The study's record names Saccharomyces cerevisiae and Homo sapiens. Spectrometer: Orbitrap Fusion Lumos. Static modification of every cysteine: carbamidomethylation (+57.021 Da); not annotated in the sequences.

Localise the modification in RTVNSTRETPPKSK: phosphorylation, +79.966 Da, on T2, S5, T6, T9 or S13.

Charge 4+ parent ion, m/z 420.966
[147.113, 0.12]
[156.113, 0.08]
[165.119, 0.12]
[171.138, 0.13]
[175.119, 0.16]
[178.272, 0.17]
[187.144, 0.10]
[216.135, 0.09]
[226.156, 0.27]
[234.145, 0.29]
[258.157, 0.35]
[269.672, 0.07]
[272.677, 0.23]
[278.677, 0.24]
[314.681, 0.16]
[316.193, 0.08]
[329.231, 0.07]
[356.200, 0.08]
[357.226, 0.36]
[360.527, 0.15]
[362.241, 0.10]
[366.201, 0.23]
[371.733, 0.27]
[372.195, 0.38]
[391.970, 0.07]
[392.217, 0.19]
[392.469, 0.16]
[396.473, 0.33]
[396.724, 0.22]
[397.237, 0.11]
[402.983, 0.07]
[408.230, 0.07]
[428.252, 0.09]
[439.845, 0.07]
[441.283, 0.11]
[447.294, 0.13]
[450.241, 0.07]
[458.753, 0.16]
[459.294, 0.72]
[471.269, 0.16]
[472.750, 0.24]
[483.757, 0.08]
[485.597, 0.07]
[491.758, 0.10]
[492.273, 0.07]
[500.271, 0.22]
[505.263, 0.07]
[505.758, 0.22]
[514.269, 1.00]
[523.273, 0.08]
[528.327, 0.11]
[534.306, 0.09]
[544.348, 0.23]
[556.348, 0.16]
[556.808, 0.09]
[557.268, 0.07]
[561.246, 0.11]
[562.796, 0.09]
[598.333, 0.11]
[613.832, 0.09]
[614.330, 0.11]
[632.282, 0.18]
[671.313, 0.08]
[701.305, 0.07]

With the modification at T9, the peptide reads RTVNSTRET[+79.9663]PPKSK. A modification at T9 accounts for b7(2+) at 408.230 and b8(2+) at 472.750, whereas one at T6 does not. What is seen for b7(2+) at 408.230 and b8(2+) at 472.750 fits T9 and does not fit S5. Checked against y2 at 234.145, y5(2+) at 278.677 and y4 at 459.294: T9 fits, no fit for S13.

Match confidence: 0.90
Peak labels:
mz,ion
147.113,y1
216.135,y2-H2O
226.156,internal PK
234.145,y2
258.157,b2
269.672,y5-H2O(2+)
278.677,y5(2+)
329.231,a3
357.226,b3
362.241,y3
396.473,prec-H3PO4(4+)
396.724,prec-H3PO4(4+) isotope
408.230,b7(2+)
441.283,y4-H2O
459.294,y4
471.269,b4
472.750,b8(2+)
514.269,b9-H3PO4(2+)
556.348,y5
556.808,y10-H3PO4(2+)
562.796,b10-H3PO4(2+)
613.832,y11-H3PO4(2+)
614.330,y11-H3PO4(2+) isotope